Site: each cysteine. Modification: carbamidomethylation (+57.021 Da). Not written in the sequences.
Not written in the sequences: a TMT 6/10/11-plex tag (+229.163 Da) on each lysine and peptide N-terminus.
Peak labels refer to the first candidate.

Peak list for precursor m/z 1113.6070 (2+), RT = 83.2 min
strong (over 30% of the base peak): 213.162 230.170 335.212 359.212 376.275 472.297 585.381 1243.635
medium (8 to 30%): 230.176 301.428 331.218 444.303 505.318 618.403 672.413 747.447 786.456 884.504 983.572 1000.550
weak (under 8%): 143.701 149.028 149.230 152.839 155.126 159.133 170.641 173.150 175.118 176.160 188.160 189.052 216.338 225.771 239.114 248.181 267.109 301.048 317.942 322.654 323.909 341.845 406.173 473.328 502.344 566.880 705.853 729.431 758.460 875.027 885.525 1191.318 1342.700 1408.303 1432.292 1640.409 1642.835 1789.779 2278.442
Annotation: [(230.170, "intact tag"), (239.114, "internal-HE-CO"), (267.109, "internal-HE"), (331.218, "a1+"), (359.212, "b1+"), (376.275, "y1+"), (444.303, "a2+"), (472.297, "b2+"), (505.318, "y2+"), (585.381, "b3+"), (618.403, "y3+"), (672.413, "b4+"), (729.431, "y4-H2O+"), (747.447, "y4+"), (758.460, "a5+"), (786.456, "b5+"), (884.504, "y5+"), (885.525, "b6+"), (983.572, "y6+"), (1000.550, "b7+"), (1243.635, "b9+"), (1342.700, "b10+")]
Candidates, best first: {"ELLSNVDQDVHELEK": "99%"}
Modified residues: only the fixed ones
Monoisotopic mass: 2225.1945 Da
Mass error: +2.2 ppm
Intensity explained: 66%
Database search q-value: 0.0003
Organism: Mus musculus
Order not shown by the fragments: Q8-D9

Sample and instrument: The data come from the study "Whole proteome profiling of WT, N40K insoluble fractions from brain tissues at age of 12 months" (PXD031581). The origin of the sample is Mus musculus. Sample details: run type: fraction series; material: hippocampus; time: 12 months of age; extract: RIPA-insoluble fraction (8 M urea, 2% SDS); tmt mix: wild type and N40K transgenic; fraction: 32. Digestion protease: trypsin. How were the spectra acquired? On Q Exactive HF, using HCD.